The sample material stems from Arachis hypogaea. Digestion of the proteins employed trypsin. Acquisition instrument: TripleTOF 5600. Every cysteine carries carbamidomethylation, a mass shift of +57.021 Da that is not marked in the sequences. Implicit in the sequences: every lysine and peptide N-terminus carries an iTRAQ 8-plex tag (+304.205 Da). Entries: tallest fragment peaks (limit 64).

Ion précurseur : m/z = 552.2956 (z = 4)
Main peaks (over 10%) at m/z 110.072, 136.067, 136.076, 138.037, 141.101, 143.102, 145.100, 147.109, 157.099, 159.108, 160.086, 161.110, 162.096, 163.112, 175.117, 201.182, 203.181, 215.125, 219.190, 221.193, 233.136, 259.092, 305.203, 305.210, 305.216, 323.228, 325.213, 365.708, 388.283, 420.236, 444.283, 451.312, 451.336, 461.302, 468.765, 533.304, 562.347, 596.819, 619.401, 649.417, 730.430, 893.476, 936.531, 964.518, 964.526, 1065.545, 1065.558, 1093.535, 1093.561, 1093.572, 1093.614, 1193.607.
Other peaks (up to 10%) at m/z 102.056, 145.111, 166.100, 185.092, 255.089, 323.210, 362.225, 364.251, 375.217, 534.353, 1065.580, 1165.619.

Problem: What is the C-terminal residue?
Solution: The residue is lysine (K).

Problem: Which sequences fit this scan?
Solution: RPGDYAEVYSDPTK, 99%

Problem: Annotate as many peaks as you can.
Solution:
immonium Y: 136.076
b7: 1093.561
y1: 451.312
b6: 964.518
b4(2+): 365.708
b8(2+): 596.819
a7: 1065.558
y3: 649.417
whole tag: 305.210
b5: 893.476
y3(2+): 325.213
y2-18: 534.353
immonium E: 102.056